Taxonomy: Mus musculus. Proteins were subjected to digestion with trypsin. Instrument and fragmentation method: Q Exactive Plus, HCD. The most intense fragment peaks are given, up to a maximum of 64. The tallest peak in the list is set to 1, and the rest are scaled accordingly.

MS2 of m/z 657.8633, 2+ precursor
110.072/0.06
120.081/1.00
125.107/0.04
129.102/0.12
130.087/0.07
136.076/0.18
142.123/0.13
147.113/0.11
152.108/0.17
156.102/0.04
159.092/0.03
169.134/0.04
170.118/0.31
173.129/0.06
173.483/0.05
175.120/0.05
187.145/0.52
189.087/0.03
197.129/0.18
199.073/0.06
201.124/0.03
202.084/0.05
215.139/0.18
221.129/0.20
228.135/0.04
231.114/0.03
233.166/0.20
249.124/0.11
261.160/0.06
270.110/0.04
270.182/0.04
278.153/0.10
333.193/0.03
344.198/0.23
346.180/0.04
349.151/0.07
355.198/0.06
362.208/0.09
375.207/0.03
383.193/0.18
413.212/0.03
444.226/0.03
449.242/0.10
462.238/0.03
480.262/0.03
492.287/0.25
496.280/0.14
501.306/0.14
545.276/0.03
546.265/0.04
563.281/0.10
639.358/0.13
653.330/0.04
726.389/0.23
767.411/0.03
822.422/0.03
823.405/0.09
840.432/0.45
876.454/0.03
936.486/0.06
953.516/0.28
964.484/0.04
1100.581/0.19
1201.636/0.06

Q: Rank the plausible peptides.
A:
1) LTFLNSFK[+86.0368]MK (strong, 90%)

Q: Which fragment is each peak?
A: 120.081 immonium F; 129.102 y1-18; 130.087 y1-17; 147.113 y1; 187.145 a2; 197.129 b2-18; 202.084 internal NS; 215.139 b2; 221.129 internal TF-28; 228.135 internal LN; 231.114 internal TF-18; 233.166 internal FL-28; 249.124 internal TF; 261.160 internal FL; 278.153 y2; 344.198 b3-18; 346.180 internal K[+86.0368]M; 349.151 internal NSF; 362.208 b3; 375.207 internal FLN; 449.242 internal SFK[+86.0368]; 462.238 internal FLNS; 492.287 y3; 563.281 internal NSFK[+86.0368]; 639.358 y4; 726.389 y5; 822.422 y6-18; 823.405 y6-17; 840.432 y6; 936.486 y7-17; 953.516 y7; 1100.581 y8; 1201.636 y9

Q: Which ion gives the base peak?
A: You are looking at immonium F at m/z 120.081, which corresponds to the immonium ion of phenylalanine.

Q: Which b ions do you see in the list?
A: b2 and b3.

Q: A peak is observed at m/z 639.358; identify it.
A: The peak at m/z 639.358 is assigned to y4, which represents the last 4 residues (FKMK), charge 1+.

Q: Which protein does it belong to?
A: V-type proton ATPase 116 kDa subunit a 1 (Atp6v0a1, Q9Z1G4), residues 537 to 546 (not unique: other genes encoding it, 1).